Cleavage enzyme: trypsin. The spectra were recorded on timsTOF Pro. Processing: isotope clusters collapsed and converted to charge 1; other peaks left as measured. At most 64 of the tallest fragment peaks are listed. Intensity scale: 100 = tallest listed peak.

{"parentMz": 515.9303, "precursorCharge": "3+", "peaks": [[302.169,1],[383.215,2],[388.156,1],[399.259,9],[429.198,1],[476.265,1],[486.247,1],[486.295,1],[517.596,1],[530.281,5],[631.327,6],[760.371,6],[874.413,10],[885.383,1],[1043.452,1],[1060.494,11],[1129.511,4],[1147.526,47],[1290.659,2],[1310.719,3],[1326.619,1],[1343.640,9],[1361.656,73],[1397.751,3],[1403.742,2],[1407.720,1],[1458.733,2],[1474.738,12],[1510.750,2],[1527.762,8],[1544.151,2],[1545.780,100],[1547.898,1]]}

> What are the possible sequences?
ALK(hib)SWNETFHAR (confidence 0.90)

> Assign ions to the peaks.
internal-K(hib)S 302.169
y3 383.215
b3 399.259
y7-NH3 2+ 429.198
b4 486.295
y4 530.281
y5 631.327
y6 760.371
y7 874.413
y8 1060.494
y9-H2O 1129.511
y9 1147.526
y10-H2O 1343.640
y10 1361.656
y11 1474.738
precursor 1545.780

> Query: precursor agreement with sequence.
The calculated m/z comes out at 515.9318, for an error of -2.9 ppm.

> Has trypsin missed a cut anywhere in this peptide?
Count: 0.

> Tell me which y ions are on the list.
y3, y4, y5, y6, y7, y8, y9, y10 and y11.